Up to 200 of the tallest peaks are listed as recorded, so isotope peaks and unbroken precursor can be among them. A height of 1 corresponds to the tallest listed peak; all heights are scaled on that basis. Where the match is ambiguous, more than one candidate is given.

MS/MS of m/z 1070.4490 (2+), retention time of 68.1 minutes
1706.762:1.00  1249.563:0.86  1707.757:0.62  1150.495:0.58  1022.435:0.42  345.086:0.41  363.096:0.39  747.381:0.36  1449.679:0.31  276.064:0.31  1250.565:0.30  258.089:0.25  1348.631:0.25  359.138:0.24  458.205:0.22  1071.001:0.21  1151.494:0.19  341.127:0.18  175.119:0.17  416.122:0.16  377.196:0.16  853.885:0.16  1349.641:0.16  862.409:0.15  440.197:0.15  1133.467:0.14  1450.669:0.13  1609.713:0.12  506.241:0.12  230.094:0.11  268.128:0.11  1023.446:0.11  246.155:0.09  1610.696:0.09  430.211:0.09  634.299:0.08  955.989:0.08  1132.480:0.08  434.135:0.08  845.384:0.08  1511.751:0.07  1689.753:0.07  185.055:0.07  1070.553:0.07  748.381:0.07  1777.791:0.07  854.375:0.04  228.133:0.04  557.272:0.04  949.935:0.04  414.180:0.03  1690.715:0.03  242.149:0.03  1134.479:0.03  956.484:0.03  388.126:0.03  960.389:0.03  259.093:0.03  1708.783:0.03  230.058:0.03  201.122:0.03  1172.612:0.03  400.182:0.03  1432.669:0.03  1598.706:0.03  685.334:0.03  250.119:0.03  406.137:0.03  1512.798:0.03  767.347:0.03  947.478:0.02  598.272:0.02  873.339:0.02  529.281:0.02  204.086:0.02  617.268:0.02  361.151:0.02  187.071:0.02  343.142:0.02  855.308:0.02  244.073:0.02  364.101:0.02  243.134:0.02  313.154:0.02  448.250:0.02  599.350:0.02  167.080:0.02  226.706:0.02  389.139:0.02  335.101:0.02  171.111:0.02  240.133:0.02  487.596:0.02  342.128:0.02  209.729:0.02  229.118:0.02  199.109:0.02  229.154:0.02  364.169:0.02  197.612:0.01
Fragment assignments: 175.119 y1, 201.122 internal TV, 228.133 internal VQ, 229.118 internal DL, 230.094 internal PC(cam)-CO, 242.149 internal LQ, 246.155 y2, 258.089 internal PC(cam), 259.093 internal PC(cam) iso1, 276.064 b2, 335.101 a3, 341.127 internal PC(cam)T-H2O, 342.128 internal PC(cam)T-H2O iso1, 343.142 internal C(cam)TV-H2O, 345.086 b3-H2O, 359.138 internal PC(cam)T, 361.151 internal C(cam)TV, 363.096 b3, 364.101 b3 iso1, 377.196 y3, 406.137 a4, 416.122 b4-H2O, 434.135 b4, 458.205 internal PC(cam)TV, 506.241 y4, 557.272 internal PC(cam)TVV, 617.268 y5-NH3, 634.299 y5, 685.334 internal PC(cam)TVVQ, 747.381 y6, 748.381 y6 iso1, 845.384 y7-NH3, 853.885 y14++, 862.409 y7, 1022.435 y8, 1023.446 y8 iso1, 1132.480 y9-H2O, 1133.467 y9-NH3, 1134.479 y9-NH3 iso1, 1150.495 y9, 1151.494 y9 iso1, 1249.563 y10, 1250.565 y10 iso1, 1348.631 y11, 1349.641 y11 iso1, 1449.679 y12, 1609.713 y13, 1706.762 y14, 1707.757 y14 iso1, 1777.791 y15
Peptide: C(cam)DSAPC(cam)TVVQC(cam)DLQEMAR
Probability: 0.99
Modifications: carbamidomethylation on C1, carbamidomethylation on C6 and carbamidomethylation on C11
Elemental formula: C83H138N26O32S4
Theoretical neutral mass: 2138.8853 Da
Protein: Integrin alpha-IIb (ITGA2B, P08514)
Position in protein: 911-928
Organism: Homo sapiens
Order not shown by the fragments: C1-D2

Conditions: Material from Homo sapiens was analysed. Sample details: clinical group: rheumatoid arthritis; material: CD14+ monocytes; treatment: tocilizumab; time: 4 months; method: LC-MS/MS Q Exactive. MS/MS fragmentation: HCD.